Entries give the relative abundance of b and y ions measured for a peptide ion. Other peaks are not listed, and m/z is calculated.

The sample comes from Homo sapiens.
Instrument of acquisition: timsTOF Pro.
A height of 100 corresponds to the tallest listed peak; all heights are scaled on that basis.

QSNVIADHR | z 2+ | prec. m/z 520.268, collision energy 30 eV
* 312.178 49 y(2)+
* 429.209 91 b(4)+
* 498.242 100 y(4)+
* 611.326 77 y(5)+
* 613.330 65 b(6)+
* 710.394 88 y(6)+
* 824.437 75 y(7)+
* 911.469 64 y(8)+

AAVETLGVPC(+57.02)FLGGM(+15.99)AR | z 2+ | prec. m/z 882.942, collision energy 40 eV
* 371.193 57 b(4)+
* 472.240 26 b(5)+
* 585.324 61 b(6)+
* 642.346 45 b(7)+
* 741.414 49 b(8)+
* 767.387 35 y(7)+
* 998.498 54 b(10)+
* 1024.470 100 y(9)+
* 1123.539 39 y(10)+
* 1180.560 25 y(11)+
* 1258.650 56 b(12)+

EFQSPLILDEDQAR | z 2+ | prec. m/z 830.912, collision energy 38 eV
* 374.215 64 y(3)+
* 405.177 78 b(3)+
* 492.209 86 b(4)+
* 589.262 88 b(5)+
* 618.284 37 y(5)+
* 702.346 41 b(6)+
* 846.395 43 y(7)+
* 928.514 41 b(8)+
* 959.479 100 y(8)+
* 1072.563 54 y(9)+
* 1169.616 72 y(10)+
* 1172.583 84 b(10)+

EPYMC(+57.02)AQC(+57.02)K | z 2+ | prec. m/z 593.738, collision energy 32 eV
* 390.166 100 b(3)+
* 435.202 76 y(3)+
* 506.239 55 y(4)+
* 521.206 92 b(4)+
* 666.270 88 y(5)+
* 797.310 95 y(6)+
* 960.374 89 y(7)+
* 1057.426 96 y(8)+

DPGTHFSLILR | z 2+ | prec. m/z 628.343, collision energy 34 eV
* 288.203 29 y(2)+
* 371.156 25 b(4)+
* 401.287 22 y(3)+
* 508.215 25 b(5)+
* 514.371 25 y(4)+
* 601.403 73 y(5)+
* 655.283 20 b(6)+
* 742.315 18 b(7)+
* 748.472 29 y(6)+
* 855.400 40 b(8)+
* 885.531 100 y(7)+
* 968.484 2 b(9)+
* 986.578 21 y(8)+
* 1043.600 11 y(9)+

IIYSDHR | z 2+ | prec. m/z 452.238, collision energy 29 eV
* 312.178 93 y(2)+
* 427.205 92 y(3)+
* 514.237 52 y(4)+
* 677.300 77 y(5)+
* 790.384 100 y(6)+

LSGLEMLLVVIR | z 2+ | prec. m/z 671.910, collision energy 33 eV
* 387.271 100 y(3)+
* 486.340 54 y(4)+
* 500.271 44 b(5)+
* 599.424 51 y(5)+
* 631.312 58 b(6)+
* 712.508 36 y(6)+
* 744.396 82 b(7)+
* 843.548 36 y(7)+
* 972.591 48 y(8)+
* 1085.675 15 y(9)+
* 1229.729 47 y(11)+

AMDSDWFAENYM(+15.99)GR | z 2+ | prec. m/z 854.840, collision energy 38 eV
* 318.112 55 b(3)+
* 520.171 80 b(5)+
* 542.239 100 y(4)+
* 656.282 75 y(5)+
* 706.250 63 b(6)+
* 785.325 7 y(6)+
* 853.319 47 b(7)+
* 856.362 69 y(7)+
* 924.356 50 b(8)+
* 1003.430 55 y(8)+
* 1167.441 69 b(10)+
* 1189.510 25 y(9)+
* 1304.536 20 y(10)+

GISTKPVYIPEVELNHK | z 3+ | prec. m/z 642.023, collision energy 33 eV
* 284.172 27 y(2)+
* 398.215 20 y(3)+
* 423.740 52 b(8)++
* 480.282 23 b(9)++
* 483.256 39 y(8)++
* 511.299 23 y(4)+
* 539.798 42 y(9)++
* 584.340 22 b(6)+
* 640.341 21 y(5)+
* 683.409 32 b(7)+
* 739.410 41 y(6)+
* 783.438 41 y(13)++
* 846.472 100 b(8)+
* 868.452 27 y(7)+
* 877.478 23 y(15)++
* 959.556 50 b(9)+
* 965.505 59 y(8)+
* 1078.589 16 y(9)+
* 1185.651 18 b(11)+

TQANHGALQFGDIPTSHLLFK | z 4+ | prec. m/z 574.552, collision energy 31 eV
* 415.194 64 b(4)+
* 461.230 67 b(9)++
* 471.774 96 y(8)++
* 520.349 60 y(4)+
* 528.316 52 y(9)++
* 552.253 100 b(5)+
* 609.274 95 b(6)+
* 620.789 98 b(12)++
* 657.408 35 y(5)+
* 680.311 95 b(7)+
* 744.440 37 y(6)+
* 776.381 61 b(15)++
* 793.395 72 b(8)+
* 845.488 40 y(7)+
* 921.454 62 b(9)+
* 942.541 92 y(8)+

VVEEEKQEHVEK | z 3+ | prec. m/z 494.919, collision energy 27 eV
* 375.224 76 y(3)+
* 513.764 63 y(8)++
* 578.286 41 y(9)++
* 641.325 12 y(5)+
* 642.807 100 y(10)++
* 692.341 71 y(11)++
* 769.384 20 y(6)+
* 897.479 41 y(7)+

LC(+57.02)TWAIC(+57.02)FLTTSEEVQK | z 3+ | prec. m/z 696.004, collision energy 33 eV
* 274.122 67 b(2)+
* 374.240 100 y(3)+
* 561.249 16 b(4)+
* 632.286 45 b(5)+
* 632.325 19 y(5)+
* 719.357 53 y(6)+
* 745.370 75 b(6)+
* 820.405 87 y(7)+
* 905.401 16 b(7)+
* 921.452 27 y(8)+
* 1181.605 51 y(10)+

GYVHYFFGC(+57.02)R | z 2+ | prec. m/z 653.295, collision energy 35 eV
* 221.092 59 b(2)+
* 457.219 34 b(4)+
* 539.240 43 y(4)+
* 620.283 29 b(5)+
* 686.308 51 y(5)+
* 767.351 50 b(6)+
* 849.371 100 y(6)+
* 986.430 45 y(7)+
* 1085.499 30 y(8)+
* 1248.562 41 y(9)+

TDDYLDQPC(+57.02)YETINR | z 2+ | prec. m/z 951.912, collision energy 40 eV
* 289.162 23 y(2)+
* 332.109 23 b(3)+
* 402.246 14 y(3)+
* 495.172 96 b(4)+
* 503.294 16 y(4)+
* 608.256 60 b(5)+
* 632.336 23 y(5)+
* 723.283 52 b(6)+
* 795.400 25 y(6)+
* 851.342 59 b(7)+
* 948.395 29 b(8)+
* 955.430 22 y(7)+
* 1052.483 100 y(8)+
* 1108.425 7 b(9)+
* 1180.542 27 y(9)+
* 1271.489 22 b(10)+
* 1295.568 20 y(10)+
* 1400.531 19 b(11)+
* 1408.653 22 y(11)+